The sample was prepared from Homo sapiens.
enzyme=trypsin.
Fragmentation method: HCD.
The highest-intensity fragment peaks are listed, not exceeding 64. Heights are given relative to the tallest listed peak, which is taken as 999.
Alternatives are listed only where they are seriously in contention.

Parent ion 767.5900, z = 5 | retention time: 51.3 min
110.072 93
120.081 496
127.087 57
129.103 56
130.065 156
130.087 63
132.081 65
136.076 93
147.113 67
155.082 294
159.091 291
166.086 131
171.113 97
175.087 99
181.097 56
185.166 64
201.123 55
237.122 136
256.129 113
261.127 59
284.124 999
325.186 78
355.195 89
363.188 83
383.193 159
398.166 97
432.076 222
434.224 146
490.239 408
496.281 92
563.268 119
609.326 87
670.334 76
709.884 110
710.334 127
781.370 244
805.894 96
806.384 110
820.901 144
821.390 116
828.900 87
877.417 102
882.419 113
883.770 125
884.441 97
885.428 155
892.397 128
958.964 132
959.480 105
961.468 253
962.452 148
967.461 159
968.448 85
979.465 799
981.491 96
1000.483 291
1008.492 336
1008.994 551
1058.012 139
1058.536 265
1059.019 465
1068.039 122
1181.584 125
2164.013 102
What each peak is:
y1 +K 147.113
y3 +SE 363.188
y4 +A 434.224
y5 +E 563.268
y6 +F 710.334
y7 +A 781.370
y8 +T 882.419
y9 +P 979.465
y9^2 490.239
b2 +LG 171.113
b15^2 828.900
b16^2 +I 885.428
y1-18 129.103
y1-17 130.087
y9-18 961.468
y9-17 962.452
b18-18^2 1008.492
b18-17^2 1008.994
b19-18^2 1058.012
internal PG-28 127.087
internal PG 155.082
internal TV 201.123
internal PGE 284.124
internal LNP 325.186
internal PGEV 383.193
internal NPGE 398.166
immonium H 110.072
immonium F 120.081
immonium Y 136.076
Rank 1: LGTIRPSSSVM(ox)NMHEIYTVLNPGEVLPTAFEASEK (low); or LGTIRPSSSVMNM(ox)HEIYTVLNPGEVLPTAFEASEK (very low)
Same sequence; the site is what is uncertain.
Source protein: Tubulointerstitial nephritis antigen-like (TINAGL1, Q9GZM7)
Protein positions: 178-212
Organism: Homo sapiens
Observed mass: 3832.914 Da